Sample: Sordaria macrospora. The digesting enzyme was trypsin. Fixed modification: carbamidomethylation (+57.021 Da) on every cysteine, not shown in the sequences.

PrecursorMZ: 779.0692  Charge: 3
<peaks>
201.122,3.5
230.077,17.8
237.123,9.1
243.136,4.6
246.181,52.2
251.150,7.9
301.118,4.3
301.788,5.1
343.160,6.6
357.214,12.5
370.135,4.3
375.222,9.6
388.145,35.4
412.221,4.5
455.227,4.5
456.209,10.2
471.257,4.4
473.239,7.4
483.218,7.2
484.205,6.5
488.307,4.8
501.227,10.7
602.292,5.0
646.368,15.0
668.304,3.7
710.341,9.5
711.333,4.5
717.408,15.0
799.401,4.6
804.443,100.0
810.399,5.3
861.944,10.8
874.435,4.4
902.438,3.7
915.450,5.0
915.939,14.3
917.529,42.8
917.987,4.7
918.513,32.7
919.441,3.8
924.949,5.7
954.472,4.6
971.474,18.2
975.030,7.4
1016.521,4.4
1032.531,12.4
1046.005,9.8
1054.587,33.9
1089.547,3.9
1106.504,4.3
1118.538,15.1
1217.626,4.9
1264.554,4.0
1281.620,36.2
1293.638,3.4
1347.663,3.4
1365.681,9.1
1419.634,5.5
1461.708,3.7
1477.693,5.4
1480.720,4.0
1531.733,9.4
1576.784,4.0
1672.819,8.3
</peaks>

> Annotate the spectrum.
246.181: y2 +VK, 375.222: y3 +E, 488.307: y4 +I, 646.368: y6 +GT, 717.408: y7 +A, 804.443: y8 +S, 917.529: y9 +L, 1054.587: y10 +H, 917.987: y16++, 388.145: b4, 501.227: b5 +L, 971.474: b9, 1118.538: b10 +F, 1281.620: b11 +Y, 1531.733: b13 +HL, 357.214: y3-H2O, 370.135: b4-H2O, 483.218: b5-H2O, 484.205: b5-NH3, 710.341: b7-H2O, 711.333: b7-NH3, 915.450: b17-H2O++, 915.939: b17-NH3++, 201.122: internal LS, 230.077: internal ND, 251.150: internal HL, 343.160: internal NDL, 471.257: internal LNKD

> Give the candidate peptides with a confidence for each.
SANDLLNKDFYHLSAGTIEVK
Conf.: confident
Other candidates: nothing close

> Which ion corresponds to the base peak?
The peak at m/z 804.443 is the ion y8, which here means the last 8 residues (SAGTIEVK), charge 1+.

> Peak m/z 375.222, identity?
That peak, m/z 375.222, is y3: the last 3 residues (EVK), charge 1+.

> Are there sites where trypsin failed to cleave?
1 (after K8).